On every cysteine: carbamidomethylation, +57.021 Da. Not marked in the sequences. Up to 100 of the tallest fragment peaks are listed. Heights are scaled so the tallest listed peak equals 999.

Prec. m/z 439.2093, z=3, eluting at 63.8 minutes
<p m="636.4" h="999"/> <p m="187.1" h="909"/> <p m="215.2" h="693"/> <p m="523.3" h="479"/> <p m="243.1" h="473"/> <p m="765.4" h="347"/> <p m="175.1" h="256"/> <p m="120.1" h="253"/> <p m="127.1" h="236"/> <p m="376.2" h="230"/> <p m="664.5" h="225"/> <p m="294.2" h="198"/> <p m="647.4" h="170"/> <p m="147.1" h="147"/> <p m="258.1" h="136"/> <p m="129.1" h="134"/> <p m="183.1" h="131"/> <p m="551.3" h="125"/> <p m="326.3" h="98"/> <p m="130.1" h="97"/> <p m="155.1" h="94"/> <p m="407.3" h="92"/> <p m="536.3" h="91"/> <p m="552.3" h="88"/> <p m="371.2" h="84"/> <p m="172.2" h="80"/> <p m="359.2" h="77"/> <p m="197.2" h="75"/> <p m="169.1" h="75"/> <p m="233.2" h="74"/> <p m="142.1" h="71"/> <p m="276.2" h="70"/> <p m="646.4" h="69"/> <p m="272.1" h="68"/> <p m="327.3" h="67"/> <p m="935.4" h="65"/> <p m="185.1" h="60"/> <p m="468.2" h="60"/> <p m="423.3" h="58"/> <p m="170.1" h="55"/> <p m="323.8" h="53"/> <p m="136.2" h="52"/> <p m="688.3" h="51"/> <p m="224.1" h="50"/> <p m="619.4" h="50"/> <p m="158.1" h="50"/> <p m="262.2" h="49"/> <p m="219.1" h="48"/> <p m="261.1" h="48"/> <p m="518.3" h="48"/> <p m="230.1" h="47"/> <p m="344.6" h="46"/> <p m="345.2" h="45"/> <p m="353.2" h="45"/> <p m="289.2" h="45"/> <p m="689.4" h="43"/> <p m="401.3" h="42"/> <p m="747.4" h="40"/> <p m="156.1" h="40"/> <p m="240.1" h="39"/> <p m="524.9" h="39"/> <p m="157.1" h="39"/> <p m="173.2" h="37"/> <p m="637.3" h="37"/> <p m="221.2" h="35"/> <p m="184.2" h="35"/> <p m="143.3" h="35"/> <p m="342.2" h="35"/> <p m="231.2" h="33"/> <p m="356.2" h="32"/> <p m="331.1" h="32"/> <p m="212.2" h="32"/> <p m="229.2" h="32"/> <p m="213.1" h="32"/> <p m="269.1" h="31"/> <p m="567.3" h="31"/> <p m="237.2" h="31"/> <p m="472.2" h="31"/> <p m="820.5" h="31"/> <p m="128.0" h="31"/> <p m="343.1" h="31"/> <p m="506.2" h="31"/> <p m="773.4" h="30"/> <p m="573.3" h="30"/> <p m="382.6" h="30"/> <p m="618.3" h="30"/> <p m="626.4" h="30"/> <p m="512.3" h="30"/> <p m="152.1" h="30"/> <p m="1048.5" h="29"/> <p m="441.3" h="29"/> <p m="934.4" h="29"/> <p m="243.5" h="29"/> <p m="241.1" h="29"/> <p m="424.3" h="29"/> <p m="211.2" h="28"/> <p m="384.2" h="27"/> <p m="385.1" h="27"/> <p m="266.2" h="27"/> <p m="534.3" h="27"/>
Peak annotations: 175.1: y1 | 423.3: y3 | 551.3: y4 | 688.3: y5 | 934.4: y7 | 172.2: b2 | 269.1: b3 | 765.4: b7 | 258.1: y2-H2O | 155.1: b2-NH3 | 120.1: immonium F
Peptide candidates:
  GNPLDMHQFTR [very high]
PTMs: none; Formula: C56H86N18O17S; Theoretical neutral mass: 1314.6139 Da; Precursor error: -5.9 ppm; Bond coverage: 7 of 10; From protein: Choline/carnitine acyltransferase domain-containing protein (AB1Y20_020186, A0AB34JXE7); Protein's organism: Prymnesium parvum; Measured neutral mass: 1314.606 Da; Residues whose order the peaks leave open: G1-N2, D5-M6, F9-T10

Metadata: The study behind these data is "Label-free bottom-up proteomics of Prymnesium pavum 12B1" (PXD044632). Biological source: Prymnesium parvum. Recorded for this sample: strain: 12B1; material: lyophilized cell pellet; extract: tryptic peptides (urea/SDS lysate). Digestion protease: trypsin. MS/MS on Orbitrap Fusion, fragmentation by HCD. Fragment m/z values are accurate only to about 0.5.